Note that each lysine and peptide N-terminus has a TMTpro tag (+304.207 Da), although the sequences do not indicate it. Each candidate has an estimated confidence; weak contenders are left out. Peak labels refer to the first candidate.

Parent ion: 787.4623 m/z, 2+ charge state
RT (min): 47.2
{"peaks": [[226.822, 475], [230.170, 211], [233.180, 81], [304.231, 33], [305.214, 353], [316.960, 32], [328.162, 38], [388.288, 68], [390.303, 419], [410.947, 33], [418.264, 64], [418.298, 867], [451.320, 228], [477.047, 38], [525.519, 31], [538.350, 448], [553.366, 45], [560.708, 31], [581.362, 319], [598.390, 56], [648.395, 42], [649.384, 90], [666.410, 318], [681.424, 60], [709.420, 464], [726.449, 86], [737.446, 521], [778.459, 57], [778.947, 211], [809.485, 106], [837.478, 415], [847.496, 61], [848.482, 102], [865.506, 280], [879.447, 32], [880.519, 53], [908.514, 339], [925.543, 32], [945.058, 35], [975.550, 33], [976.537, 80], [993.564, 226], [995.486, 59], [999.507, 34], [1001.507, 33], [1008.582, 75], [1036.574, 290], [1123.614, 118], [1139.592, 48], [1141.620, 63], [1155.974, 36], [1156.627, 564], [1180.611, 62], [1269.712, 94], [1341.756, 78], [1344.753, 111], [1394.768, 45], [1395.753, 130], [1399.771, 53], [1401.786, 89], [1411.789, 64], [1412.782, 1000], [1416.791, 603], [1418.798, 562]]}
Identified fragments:
b1: 418.298
y7: 1156.627
y4: 737.446
b3: 709.420
y2: 538.350
a1: 390.303
b4: 837.478
whole tag: 305.214
b5: 908.514
b2: 581.362
y3: 666.410
b6: 1036.574
y5: 865.506
y1: 451.320
y6: 993.564
precursor-17^2+: 778.947
b7: 1123.614
a4: 809.485
y5-17: 848.482
y3-17: 649.384
y6-17: 976.537
a6: 1008.582
y5-18: 847.496
a3: 681.424
precursor-18^2+: 778.459
a5: 880.519
y7-17: 1139.592
a2: 553.366
y3-18: 648.395
int(QQA): 328.162
y6-18: 975.550
Matches:
1. IYQQAQSK (99%)
PTMs: only the fixed ones; Elemental formula: C58[13C]14H118N14[15N]4O20; Calculated mass: 1572.9121 Da; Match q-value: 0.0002; Species: Bdellovibrio bacteriovorus; Residues the ladder does not order: none

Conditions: Sample organism: Bdellovibrio bacteriovorus HD100. Sample details: strain: HD100 and K-12 MG1655; material: cell pellet; genotype: wild type; medium: Ca/HEPES buffer. Enzymatic digestion was performed using trypsin. Spectra from Orbitrap Fusion Lumos.